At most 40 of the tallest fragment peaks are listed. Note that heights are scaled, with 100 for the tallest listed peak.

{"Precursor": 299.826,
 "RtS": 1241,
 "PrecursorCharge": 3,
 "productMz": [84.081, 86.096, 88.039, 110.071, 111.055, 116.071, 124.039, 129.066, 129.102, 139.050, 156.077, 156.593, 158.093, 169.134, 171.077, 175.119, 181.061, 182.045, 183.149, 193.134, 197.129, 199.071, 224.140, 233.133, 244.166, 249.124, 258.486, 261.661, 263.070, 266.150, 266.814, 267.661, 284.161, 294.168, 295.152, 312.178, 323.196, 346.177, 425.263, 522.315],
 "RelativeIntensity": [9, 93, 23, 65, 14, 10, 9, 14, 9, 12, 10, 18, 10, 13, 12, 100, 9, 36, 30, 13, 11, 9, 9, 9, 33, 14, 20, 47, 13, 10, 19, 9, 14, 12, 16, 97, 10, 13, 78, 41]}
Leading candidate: DM[+15.9949]LPLHR
Assignment confidence: confident, 99%
Competing matches: none in contention
Mods: oxidation on M2 | Molecular formula: C38H64N12O11S | Protein match: Rhoptry neck protein 2 (RON2, B6KV60) | Location: 482-488
Ion assignments:
| m/z | ion |
|---|---|
| 175.119 | y1 |
| 312.178 | y2 |
| 86.096 | imm(L/I) |
| 425.263 | y3 |
| 110.071 | imm(H) |
| 261.661 | y4²⁺ |
| 522.315 | y4 |
| 88.039 | a1 |
| 156.593 | y2²⁺ |
| 295.152 | y2-NH3 |
| 263.070 | b2 |
| 294.168 | y2-H2O |
| 158.093 | y1-NH3 |
| 199.071 | b2-CH4SO |

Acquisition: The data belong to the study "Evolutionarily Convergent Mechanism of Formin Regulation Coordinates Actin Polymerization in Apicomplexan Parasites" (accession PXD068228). Sample species: Toxoplasma gondii ME49. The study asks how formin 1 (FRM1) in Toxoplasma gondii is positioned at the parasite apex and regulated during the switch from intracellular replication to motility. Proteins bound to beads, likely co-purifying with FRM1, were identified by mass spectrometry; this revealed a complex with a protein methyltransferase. Recorded for this sample: strain: ME49; extract: in-gel tryptic digest. Enzyme: trypsin. Spectra were acquired on Orbitrap Eclipse.